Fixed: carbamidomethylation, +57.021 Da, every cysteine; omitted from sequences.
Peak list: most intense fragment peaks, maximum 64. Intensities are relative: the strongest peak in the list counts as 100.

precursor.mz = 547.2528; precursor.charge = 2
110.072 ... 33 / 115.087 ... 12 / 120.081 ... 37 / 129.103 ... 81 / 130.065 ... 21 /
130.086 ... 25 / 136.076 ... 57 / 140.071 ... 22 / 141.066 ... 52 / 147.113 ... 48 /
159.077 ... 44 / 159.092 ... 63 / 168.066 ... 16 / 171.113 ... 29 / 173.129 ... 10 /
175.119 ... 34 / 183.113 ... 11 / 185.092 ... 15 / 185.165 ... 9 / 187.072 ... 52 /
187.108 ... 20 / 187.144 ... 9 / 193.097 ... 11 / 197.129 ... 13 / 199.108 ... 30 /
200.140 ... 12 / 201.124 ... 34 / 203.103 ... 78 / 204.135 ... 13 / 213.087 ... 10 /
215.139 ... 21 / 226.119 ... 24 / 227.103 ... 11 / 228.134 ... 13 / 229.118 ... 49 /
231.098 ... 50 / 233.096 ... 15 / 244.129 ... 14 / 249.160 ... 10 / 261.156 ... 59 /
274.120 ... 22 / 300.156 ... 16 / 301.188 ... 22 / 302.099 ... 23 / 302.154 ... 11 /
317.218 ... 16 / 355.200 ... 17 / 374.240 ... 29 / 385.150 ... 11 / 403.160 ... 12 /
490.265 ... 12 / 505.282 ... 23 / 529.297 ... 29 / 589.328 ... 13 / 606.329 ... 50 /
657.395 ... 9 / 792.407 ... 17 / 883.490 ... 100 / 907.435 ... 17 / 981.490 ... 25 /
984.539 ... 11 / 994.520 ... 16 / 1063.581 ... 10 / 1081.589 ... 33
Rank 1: ADDWTMINK
How sure: 99%
Modifications: none
Chemical formula: C47H72N12O16S
Calculated mass: 1092.4910 Da
Precursor mass error: +0.0 ppm
Bond coverage: 7 of 8
Measured neutral mass: 1092.491 Da
Stretches of unproven order: A1-D2
Fragment annotation: 129.103: y1-H2O | 130.086: y1-NH3 | 147.113: y1 | 159.077: a2 | 159.092: W immonium | 187.072: b2 | 244.129: y2-NH3 | 261.156: y2 | 302.099: b3 | 374.240: y3 | 385.150: int(DWT-H2O) | 403.160: int(DWT) | 505.282: y4 | 606.329: y5 | 792.407: y6 | 907.435: y7

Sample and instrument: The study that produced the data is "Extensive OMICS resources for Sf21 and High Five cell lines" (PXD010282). Species in the dataset: Spodoptera frugiperda and Trichoplusia ni. Sample conditions: strain: Sf21; material: cells; extract: tryptic peptides, high pH reversed-phase prefractionated; method: MaxQuant Andromeda peak list, HCD FTMS. Digest: trypsin. Fragment peaks have been charge-reduced to 1+ wherever their charge could be determined.